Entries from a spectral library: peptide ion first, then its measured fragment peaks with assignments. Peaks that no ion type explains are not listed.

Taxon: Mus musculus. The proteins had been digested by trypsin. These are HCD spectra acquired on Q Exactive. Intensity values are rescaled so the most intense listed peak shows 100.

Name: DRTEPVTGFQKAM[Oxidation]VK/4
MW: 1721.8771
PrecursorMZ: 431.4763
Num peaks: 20
120.080 38 imm F
129.102 45 y1-18
130.086 20 y1-17
147.112 23 y1
159.076 8 internal TG
240.133 9 internal VTG-18
255.107 10 b2-17
258.144 17 internal VTG
272.134 13 b2
373.182 14 b3
462.751 8 y8^2+
464.252 10 y4
474.229 20 a4
481.275 8 y9-64^2+
502.224 100 b4
513.275 21 y9^2+
592.348 9 y5
599.277 32 b5
670.349 10 a6
698.345 11 b6
ID confidence: almost certain

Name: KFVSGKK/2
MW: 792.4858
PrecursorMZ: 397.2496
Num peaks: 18
72.081 8 imm V
84.081 100 imm K-17
101.107 6 a1
120.081 14 imm F
129.102 74 y1-18
130.086 12 y1-17
147.112 16 y1
259.144 4 b2-17
273.155 8 internal SGK
275.208 2 y2
332.229 3 y3
372.223 2 internal VSGK
388.735 5 p-17^2+
419.260 11 y4
518.329 12 y5
519.291 2 b5
647.391 2 b6
665.397 12 y6
ID confidence: almost certain

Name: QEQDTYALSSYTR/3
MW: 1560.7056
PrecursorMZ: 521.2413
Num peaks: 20
136.075 100 imm Y
158.092 6 y1-17
175.118 22 y1
201.123 11 internal LS
240.097 8 b2-18
241.081 7 b2-17
258.108 7 b2
259.139 10 y2-17
276.166 6 y2
369.138 6 b3-17
386.166 8 b3
439.229 18 y3
526.260 34 y4
584.228 11 b5-18
585.213 10 b5-17
595.282 9 y5-18
602.240 14 b5
613.292 88 y5
726.375 31 y6
797.412 14 y7
ID confidence: almost certain